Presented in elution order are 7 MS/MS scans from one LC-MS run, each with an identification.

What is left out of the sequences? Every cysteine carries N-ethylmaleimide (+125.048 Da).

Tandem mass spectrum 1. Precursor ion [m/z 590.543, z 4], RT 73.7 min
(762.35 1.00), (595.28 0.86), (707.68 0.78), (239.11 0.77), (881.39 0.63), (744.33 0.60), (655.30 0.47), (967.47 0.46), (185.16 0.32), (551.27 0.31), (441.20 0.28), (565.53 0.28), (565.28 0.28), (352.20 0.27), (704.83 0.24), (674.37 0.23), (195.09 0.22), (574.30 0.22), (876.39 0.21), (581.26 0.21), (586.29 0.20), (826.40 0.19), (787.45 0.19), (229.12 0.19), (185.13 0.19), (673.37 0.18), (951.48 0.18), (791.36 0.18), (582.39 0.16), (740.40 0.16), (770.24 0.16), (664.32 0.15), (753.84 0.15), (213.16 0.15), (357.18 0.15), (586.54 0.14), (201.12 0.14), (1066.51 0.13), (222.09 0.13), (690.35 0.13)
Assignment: THLQDLKDVTNNVHYENYR - 0.99
Chemical formula: C102H155N31O34
Monoisotopic mass: 2358.1353 Da
Backbone bonds with an ion: 12 of 18
Labelled peaks:
(762.35 1.00) = y12^2+, (595.28 0.86) = b5, (707.68 0.78) = y17^3+, (239.11 0.77) = b2, (881.39 0.63) = y6, (744.33 0.60) = y5, (655.30 0.47) = y10^2+, (967.47 0.46) = none, (185.16 0.32) = none, (551.27 0.31) = y13^3+, (441.20 0.28) = y6^2+, (565.53 0.28) = y18^4+ 13C, (565.28 0.28) = y18^4+, (352.20 0.27) = b3, (704.83 0.24) = y11^2+, (674.37 0.23) = none, (195.09 0.22) = none, (574.30 0.22) = none, (876.39 0.21) = none, (581.26 0.21) = y4, (586.29 0.20) = parent-NH3^4+, (826.40 0.19) = y13^2+, (787.45 0.19) = none, (229.12 0.19) = int. DL, (185.13 0.19) = none, (673.37 0.18) = none, (951.48 0.18) = none, (791.36 0.18) = none, (582.39 0.16) = none, (740.40 0.16) = none, (770.24 0.16) = none, (664.32 0.15) = none, (753.84 0.15) = y12-NH3^2+, (213.16 0.15) = none, (357.18 0.15) = int. LQD, (586.54 0.14) = parent-NH3^4+ 13C, (201.12 0.14) = int. VT, (1066.51 0.13) = none, (222.09 0.13) = none, (690.35 0.13) = b12^2+

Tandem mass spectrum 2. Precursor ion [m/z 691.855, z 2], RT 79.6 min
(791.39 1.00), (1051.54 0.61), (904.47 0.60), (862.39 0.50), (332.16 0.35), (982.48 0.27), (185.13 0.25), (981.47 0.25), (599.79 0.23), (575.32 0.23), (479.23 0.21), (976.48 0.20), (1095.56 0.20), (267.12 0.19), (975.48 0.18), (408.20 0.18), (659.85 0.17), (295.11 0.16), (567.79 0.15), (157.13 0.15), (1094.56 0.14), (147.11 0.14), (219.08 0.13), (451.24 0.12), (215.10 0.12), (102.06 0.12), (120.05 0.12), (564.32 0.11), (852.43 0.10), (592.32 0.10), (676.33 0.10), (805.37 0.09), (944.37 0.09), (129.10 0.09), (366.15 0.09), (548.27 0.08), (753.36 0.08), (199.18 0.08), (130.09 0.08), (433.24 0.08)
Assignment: LAM[Oxidation]FLTDSNNIK - 0.99
Chemical formula: C60H99N15O20S
Monoisotopic mass: 1381.6912 Da
Backbone bonds with an ion: 6 of 11
Labelled peaks:
(791.39 1.00) = y7, (1051.54 0.61) = y9, (904.47 0.60) = y8, (862.39 0.50) = none, (332.16 0.35) = b3, (982.48 0.27) = none, (185.13 0.25) = b2, (981.47 0.25) = none, (599.79 0.23) = y10^2+, (575.32 0.23) = y5, (479.23 0.21) = b4, (976.48 0.20) = none, (1095.56 0.20) = none, (267.12 0.19) = int. M[Oxidation]F-CO, (975.48 0.18) = none, (408.20 0.18) = int. M[Oxidation]FL, (659.85 0.17) = parent-CH4SO^2+, (295.11 0.16) = int. M[Oxidation]F, (567.79 0.15) = y10-CH4SO^2+, (157.13 0.15) = a2, (1094.56 0.14) = none, (147.11 0.14) = y1, (219.08 0.13) = int. AM[Oxidation], (451.24 0.12) = a4, (215.10 0.12) = none, (102.06 0.12) = none, (120.05 0.12) = none, (564.32 0.11) = a5, (852.43 0.10) = none, (592.32 0.10) = b5, (676.33 0.10) = none, (805.37 0.09) = none, (944.37 0.09) = none, (129.10 0.09) = y1-H2O, (366.15 0.09) = int. AM[Oxidation]F, (548.27 0.08) = none, (753.36 0.08) = none, (199.18 0.08) = none, (130.09 0.08) = y1-NH3, (433.24 0.08) = none

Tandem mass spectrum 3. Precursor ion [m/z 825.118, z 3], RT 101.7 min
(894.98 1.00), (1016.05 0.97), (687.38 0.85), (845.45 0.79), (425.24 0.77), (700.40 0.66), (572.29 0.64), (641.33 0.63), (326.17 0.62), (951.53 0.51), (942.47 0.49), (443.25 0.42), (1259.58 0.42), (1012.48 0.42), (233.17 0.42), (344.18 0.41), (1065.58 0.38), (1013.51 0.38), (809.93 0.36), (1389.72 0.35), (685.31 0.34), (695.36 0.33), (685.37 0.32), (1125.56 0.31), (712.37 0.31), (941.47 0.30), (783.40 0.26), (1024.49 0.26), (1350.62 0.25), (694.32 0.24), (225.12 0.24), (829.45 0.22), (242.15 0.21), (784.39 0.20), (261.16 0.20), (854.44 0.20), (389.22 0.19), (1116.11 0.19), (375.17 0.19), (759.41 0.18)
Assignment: [Acetyl]-SLTVEIVATKPYEGQKPGTSGLR - 0.90
Chemical formula: C109H181N29O36
Monoisotopic mass: 2472.3224 Da
Backbone bonds with an ion: 10 of 22
Labelled peaks:
(894.98 1.00) = y17^2+, (1016.05 0.97) = y19^2+, (687.38 0.85) = y7, (845.45 0.79) = y16^2+, (425.24 0.77) = b4-H2O, (700.40 0.66) = none, (572.29 0.64) = b5, (641.33 0.63) = none, (326.17 0.62) = b3-H2O, (951.53 0.51) = y18^2+, (942.47 0.49) = none, (443.25 0.42) = b4, (1259.58 0.42) = none, (1012.48 0.42) = none, (233.17 0.42) = none, (344.18 0.41) = b3, (1065.58 0.38) = y20^2+, (1013.51 0.38) = none, (809.93 0.36) = y15^2+, (1389.72 0.35) = y13, (685.31 0.34) = none, (695.36 0.33) = y13^2+, (685.37 0.32) = b6, (1125.56 0.31) = none, (712.37 0.31) = none, (941.47 0.30) = none, (783.40 0.26) = none, (1024.49 0.26) = none, (1350.62 0.25) = none, (694.32 0.24) = none, (225.12 0.24) = b2-H2O, (829.45 0.22) = none, (242.15 0.21) = none, (784.39 0.20) = none, (261.16 0.20) = none, (854.44 0.20) = none, (389.22 0.19) = int. KPY, (1116.11 0.19) = y21^2+, (375.17 0.19) = none, (759.41 0.18) = y14^2+

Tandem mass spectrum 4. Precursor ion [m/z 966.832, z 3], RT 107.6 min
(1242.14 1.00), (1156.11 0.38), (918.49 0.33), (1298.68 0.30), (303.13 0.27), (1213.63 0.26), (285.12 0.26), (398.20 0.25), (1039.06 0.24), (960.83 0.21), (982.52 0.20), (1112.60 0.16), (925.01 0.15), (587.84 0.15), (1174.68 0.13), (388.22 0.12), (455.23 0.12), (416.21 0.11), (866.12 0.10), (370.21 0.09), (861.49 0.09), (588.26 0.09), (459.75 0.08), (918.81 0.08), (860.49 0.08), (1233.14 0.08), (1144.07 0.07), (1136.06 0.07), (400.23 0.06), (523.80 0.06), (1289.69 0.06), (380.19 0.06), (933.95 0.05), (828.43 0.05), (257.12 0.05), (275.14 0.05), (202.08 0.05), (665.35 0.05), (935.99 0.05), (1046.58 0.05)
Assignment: SGGTLGDSFLDEGFLLDKKPGVHQPQR - 0.99
Chemical formula: C128H200N36O41
Monoisotopic mass: 2897.4672 Da
Backbone bonds with an ion: 16 of 26
Labelled peaks:
(1242.14 1.00) = y22^2+, (1156.11 0.38) = y20^2+, (918.49 0.33) = y8, (1298.68 0.30) = none, (303.13 0.27) = b4, (1213.63 0.26) = y21^2+, (285.12 0.26) = b4-H2O, (398.20 0.25) = b5-H2O, (1039.06 0.24) = y18^2+, (960.83 0.21) = parent-H2O^3+, (982.52 0.20) = y17^2+, (1112.60 0.16) = y19^2+, (925.01 0.15) = y16^2+, (587.84 0.15) = y10^2+, (1174.68 0.13) = y10, (388.22 0.12) = a5, (455.23 0.12) = b6-H2O, (416.21 0.11) = b5, (866.12 0.10) = none, (370.21 0.09) = none, (861.49 0.09) = none, (588.26 0.09) = b7, (459.75 0.08) = y8^2+, (918.81 0.08) = y25^3+, (860.49 0.08) = y15^2+, (1233.14 0.08) = y22-H2O^2+, (1144.07 0.07) = none, (1136.06 0.07) = none, (400.23 0.06) = y3, (523.80 0.06) = y9^2+, (1289.69 0.06) = none, (380.19 0.06) = none, (933.95 0.05) = none, (828.43 0.05) = none, (257.12 0.05) = none, (275.14 0.05) = a4, (202.08 0.05) = b3, (665.35 0.05) = y5, (935.99 0.05) = none, (1046.58 0.05) = y9

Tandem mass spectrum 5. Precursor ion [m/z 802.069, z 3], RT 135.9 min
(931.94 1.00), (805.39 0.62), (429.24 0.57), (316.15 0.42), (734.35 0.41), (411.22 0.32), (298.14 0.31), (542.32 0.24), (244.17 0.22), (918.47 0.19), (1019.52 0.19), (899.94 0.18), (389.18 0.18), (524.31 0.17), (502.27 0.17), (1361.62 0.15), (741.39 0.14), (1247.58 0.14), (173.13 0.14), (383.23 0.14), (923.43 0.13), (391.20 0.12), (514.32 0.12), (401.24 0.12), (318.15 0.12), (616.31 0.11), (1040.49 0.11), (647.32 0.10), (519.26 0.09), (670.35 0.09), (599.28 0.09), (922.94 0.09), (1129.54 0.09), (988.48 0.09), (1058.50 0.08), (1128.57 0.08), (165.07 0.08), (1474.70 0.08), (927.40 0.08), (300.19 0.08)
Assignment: ESVLIPGYALNCTIASQQM[Oxidation]PK - 0.99
Chemical formula: C105H170N26O34S2
Monoisotopic mass: 2403.1814 Da
Backbone bonds with an ion: 14 of 20
Labelled peaks:
(931.94 1.00) = y16^2+, (805.39 0.62) = y7, (429.24 0.57) = b4, (316.15 0.42) = b3, (734.35 0.41) = y6, (411.22 0.32) = b4-H2O, (298.14 0.31) = b3-H2O, (542.32 0.24) = b5, (244.17 0.22) = y2, (918.47 0.19) = y8, (1019.52 0.19) = y9, (899.94 0.18) = y16-CH4SO^2+, (389.18 0.18) = int. PGYA, (524.31 0.17) = b5-H2O, (502.27 0.17) = int. PGYAL, (1361.62 0.15) = y11, (741.39 0.14) = y7-CH4SO, (1247.58 0.14) = y10, (173.13 0.14) = none, (383.23 0.14) = none, (923.43 0.13) = y16-NH3^2+, (391.20 0.12) = y3, (514.32 0.12) = a5, (401.24 0.12) = a4, (318.15 0.12) = int. PGY, (616.31 0.11) = int. PGYALN, (1040.49 0.11) = none, (647.32 0.10) = y5, (519.26 0.09) = y4, (670.35 0.09) = y6-CH4SO, (599.28 0.09) = none, (922.94 0.09) = y16-H2O^2+, (1129.54 0.09) = none, (988.48 0.09) = y17^2+, (1058.50 0.08) = none, (1128.57 0.08) = none, (165.07 0.08) = none, (1474.70 0.08) = y12, (927.40 0.08) = none, (300.19 0.08) = int. SVL

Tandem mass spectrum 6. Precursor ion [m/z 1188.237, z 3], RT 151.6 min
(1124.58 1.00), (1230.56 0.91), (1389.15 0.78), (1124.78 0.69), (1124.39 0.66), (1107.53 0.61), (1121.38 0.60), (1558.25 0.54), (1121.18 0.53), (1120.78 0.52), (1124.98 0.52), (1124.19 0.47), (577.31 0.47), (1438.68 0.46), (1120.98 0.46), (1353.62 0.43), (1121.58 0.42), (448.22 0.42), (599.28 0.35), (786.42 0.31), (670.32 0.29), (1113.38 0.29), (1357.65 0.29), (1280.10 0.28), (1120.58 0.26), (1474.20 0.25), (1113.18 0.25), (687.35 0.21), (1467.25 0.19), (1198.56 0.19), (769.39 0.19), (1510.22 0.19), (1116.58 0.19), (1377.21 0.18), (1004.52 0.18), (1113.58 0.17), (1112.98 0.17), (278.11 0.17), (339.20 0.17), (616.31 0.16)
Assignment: IGYNPAAVAFVPISGWHGDNM[Oxidation]LEPSTNMPWFK - 0.90
Chemical formula: C165H236N40O45S2
Monoisotopic mass: 3561.6850 Da
Backbone bonds with an ion: 9 of 31
Labelled peaks:
(1124.58 1.00) = none, (1230.56 0.91) = y21^2+, (1389.15 0.78) = y24^2+, (1124.78 0.69) = none, (1124.39 0.66) = none, (1107.53 0.61) = y9, (1121.38 0.60) = none, (1558.25 0.54) = y28^2+, (1121.18 0.53) = none, (1120.78 0.52) = none, (1124.98 0.52) = none, (1124.19 0.47) = none, (577.31 0.47) = y4, (1438.68 0.46) = y25^2+, (1120.98 0.46) = none, (1353.62 0.43) = y23^2+, (1121.58 0.42) = none, (448.22 0.42) = b4, (599.28 0.35) = b6-NH3, (786.42 0.31) = b8, (670.32 0.29) = b7-NH3, (1113.38 0.29) = none, (1357.65 0.29) = none, (1280.10 0.28) = y22^2+, (1120.58 0.26) = none, (1474.20 0.25) = y26^2+, (1113.18 0.25) = none, (687.35 0.21) = b7, (1467.25 0.19) = none, (1198.56 0.19) = y21-CH4SO^2+, (769.39 0.19) = b8-NH3, (1510.22 0.19) = none, (1116.58 0.19) = none, (1377.21 0.18) = none, (1004.52 0.18) = b10, (1113.58 0.17) = none, (1112.98 0.17) = none, (278.11 0.17) = int. YN, (339.20 0.17) = int. PAAV, (616.31 0.16) = b6

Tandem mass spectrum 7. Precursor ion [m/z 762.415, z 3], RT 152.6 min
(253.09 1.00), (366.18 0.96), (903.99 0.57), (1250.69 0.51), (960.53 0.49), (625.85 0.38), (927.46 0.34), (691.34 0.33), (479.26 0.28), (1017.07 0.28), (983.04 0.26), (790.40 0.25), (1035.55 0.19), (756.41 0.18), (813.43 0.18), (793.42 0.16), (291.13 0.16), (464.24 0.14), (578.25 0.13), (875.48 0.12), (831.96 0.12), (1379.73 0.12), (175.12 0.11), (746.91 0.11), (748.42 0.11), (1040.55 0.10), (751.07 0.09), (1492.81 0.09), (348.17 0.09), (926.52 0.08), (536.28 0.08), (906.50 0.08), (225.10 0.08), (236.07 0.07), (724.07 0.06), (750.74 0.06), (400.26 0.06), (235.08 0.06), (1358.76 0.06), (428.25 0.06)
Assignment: DHLLGSGILEPLLHVLSNSDR - 0.99
Chemical formula: C100H165N29O32
Monoisotopic mass: 2284.2175 Da
Backbone bonds with an ion: 15 of 20
Labelled peaks:
(253.09 1.00) = b2, (366.18 0.96) = b3, (903.99 0.57) = y17^2+, (1250.69 0.51) = y11, (960.53 0.49) = y18^2+, (625.85 0.38) = y11^2+, (927.46 0.34) = y8, (691.34 0.33) = y6, (479.26 0.28) = b4, (1017.07 0.28) = y19^2+, (983.04 0.26) = none, (790.40 0.25) = y7, (1035.55 0.19) = b10, (756.41 0.18) = parent-H2O^3+, (813.43 0.18) = none, (793.42 0.16) = b8, (291.13 0.16) = none, (464.24 0.14) = y8^2+, (578.25 0.13) = y5, (875.48 0.12) = y16^2+, (831.96 0.12) = y15^2+, (1379.73 0.12) = y12, (175.12 0.11) = y1, (746.91 0.11) = y13^2+, (748.42 0.11) = b14^2+, (1040.55 0.10) = y9, (751.07 0.09) = none, (1492.81 0.09) = y13, (348.17 0.09) = b3-H2O, (926.52 0.08) = none, (536.28 0.08) = b5, (906.50 0.08) = b9, (225.10 0.08) = a2, (236.07 0.07) = none, (724.07 0.06) = y20^3+, (750.74 0.06) = none, (400.26 0.06) = none, (235.08 0.06) = b2-H2O, (1358.76 0.06) = b13, (428.25 0.06) = none

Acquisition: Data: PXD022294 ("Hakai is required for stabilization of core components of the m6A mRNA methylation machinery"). The analysed material came from Drosophila melanogaster. Sample details: strain: S2R+; material: cells; silac mix: Hakai knockdown (heavy) vs lacZ control knockdown (light), forward. Protein cleavage by trypsin. Precursors were fragmented using HCD; instrument: Q Exactive Plus.